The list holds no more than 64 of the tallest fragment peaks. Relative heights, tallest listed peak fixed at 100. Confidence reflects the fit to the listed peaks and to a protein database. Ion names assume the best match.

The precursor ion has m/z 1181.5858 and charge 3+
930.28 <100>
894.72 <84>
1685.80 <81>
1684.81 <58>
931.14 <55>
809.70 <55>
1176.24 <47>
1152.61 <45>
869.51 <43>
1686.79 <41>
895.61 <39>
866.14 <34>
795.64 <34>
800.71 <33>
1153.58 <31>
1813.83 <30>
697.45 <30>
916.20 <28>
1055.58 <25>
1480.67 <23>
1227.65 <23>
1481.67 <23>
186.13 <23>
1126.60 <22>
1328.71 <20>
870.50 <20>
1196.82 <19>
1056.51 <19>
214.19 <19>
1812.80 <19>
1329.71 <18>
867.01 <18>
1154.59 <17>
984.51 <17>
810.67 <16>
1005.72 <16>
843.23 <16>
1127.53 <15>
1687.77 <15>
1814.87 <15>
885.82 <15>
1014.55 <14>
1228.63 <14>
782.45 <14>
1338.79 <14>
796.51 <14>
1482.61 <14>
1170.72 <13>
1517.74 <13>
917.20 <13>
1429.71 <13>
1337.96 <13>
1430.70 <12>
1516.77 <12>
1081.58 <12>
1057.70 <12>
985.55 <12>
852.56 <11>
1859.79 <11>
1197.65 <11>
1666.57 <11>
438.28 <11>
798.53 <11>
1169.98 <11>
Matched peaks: 697.45 y7, 798.53 y8, 869.51 y9, 984.51 y10, 1055.58 y11, 1126.60 y12, 1227.65 y13, 1328.71 y14, 1429.71 y15, 1516.77 y16, 1684.81 y18, 843.23 y18++, 1812.80 y20, 214.19 b2, 782.45 b7, 1081.58 b10, 1152.61 b11, 1480.67 b15, 809.70 b16++, 866.14 b17++, 894.72 b18++, 930.28 b19++, 1337.96 b28++, 438.28 y4-H2O, 852.56 y9-NH3, 186.13 a2, 870.50 y9 M+1, 985.55 y10 M+1, 1056.51 y11 M+1, 1127.53 y12 M+1, 1153.58 b11 M+1, 1228.63 y13 M+1, 1329.71 y14 M+1, 1430.70 y15 M+1, 1481.67 b15 M+1, 1517.74 y16 M+1
Proposed peptide: NVLSDSR[Label:13C(6)15N(4)]PAMAPGSSHLGAPASTTTAADATPSGSLAR[Label:13C(6)15N(4)]
Match confidence: 99%
Other candidates: none in contention
Modifications: a heavy SILAC label on R7 and a heavy SILAC label on R37 | Explained intensity: 59% | Protein's organism: Homo sapiens | Measured neutral mass: 3541.736 Da

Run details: Sample organism: Homo sapiens. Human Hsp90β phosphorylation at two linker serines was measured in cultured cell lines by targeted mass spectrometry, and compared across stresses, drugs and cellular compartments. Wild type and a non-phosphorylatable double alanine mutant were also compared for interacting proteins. The peptides were measured on Orbitrap Fusion. Fragment masses are of low resolution, good to about 0.5 m/z.